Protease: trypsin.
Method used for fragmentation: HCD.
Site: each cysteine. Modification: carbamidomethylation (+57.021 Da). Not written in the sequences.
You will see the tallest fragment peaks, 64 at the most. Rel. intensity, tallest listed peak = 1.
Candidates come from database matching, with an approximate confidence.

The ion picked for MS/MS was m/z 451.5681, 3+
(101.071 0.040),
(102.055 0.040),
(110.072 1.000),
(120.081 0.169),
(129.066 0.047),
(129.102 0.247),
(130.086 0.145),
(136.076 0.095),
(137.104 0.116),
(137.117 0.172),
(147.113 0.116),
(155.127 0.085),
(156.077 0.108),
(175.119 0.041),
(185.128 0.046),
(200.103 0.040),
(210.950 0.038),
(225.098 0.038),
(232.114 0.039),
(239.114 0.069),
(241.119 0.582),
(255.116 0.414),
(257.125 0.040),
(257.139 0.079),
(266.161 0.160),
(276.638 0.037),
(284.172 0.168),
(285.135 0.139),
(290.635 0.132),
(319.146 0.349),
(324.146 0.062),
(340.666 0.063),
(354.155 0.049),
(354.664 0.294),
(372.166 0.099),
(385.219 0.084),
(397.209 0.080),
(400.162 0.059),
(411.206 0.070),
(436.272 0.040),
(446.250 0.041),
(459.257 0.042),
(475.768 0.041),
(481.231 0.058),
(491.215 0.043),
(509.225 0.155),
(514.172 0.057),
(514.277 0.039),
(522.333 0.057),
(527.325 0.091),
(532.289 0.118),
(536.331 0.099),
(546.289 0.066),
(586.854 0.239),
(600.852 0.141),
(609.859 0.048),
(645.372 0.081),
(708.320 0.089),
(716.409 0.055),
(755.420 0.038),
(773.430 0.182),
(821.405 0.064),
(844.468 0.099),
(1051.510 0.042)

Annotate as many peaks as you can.
y1 +K at 147.113, y2 +H at 284.172, y3 +T at 385.219, y4 +F at 532.289, y5 +L at 645.372, y6 +A at 716.409, y7 +G at 773.430, y8 +A at 844.468, b2 +HF at 285.135, b3 +S at 372.166, b4 +H at 509.225, b4^2+ at 255.116, b5^2+ +A at 290.635, b6^2+ +G at 319.146, b7 +A at 708.320, b7^2+ at 354.664, b8 +L at 821.405, b8^2+ at 411.206, y1-H2O at 129.102, y1-NH3 at 130.086, y2-H2O at 266.161, y4-H2O at 514.277, y7-H2O at 755.420, b3-H2O at 354.155, b4-H2O at 491.215, b10-H2O at 1051.510, a2 at 257.139, a4 at 481.231, int AG-CO at 101.071, int AG at 129.066, int AL at 185.128, int AGA at 200.103, int SH at 225.098, int TH at 239.114, immonium H at 110.072, immonium F at 120.081

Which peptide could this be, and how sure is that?
HFSHAGALFTHK
Match confidence: confident
Next best: none

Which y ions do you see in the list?
y1, y2, y3, y4, y5, y6, y7 and y8.

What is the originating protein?
Zinc finger Y-chromosomal protein (ZFY, P08048), residues 492 to 503 (not unique: other genes encoding it, 1).

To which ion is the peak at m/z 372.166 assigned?
At m/z 372.166 the ion is b3, which denotes the first 3 residues (HFS), charge 1+.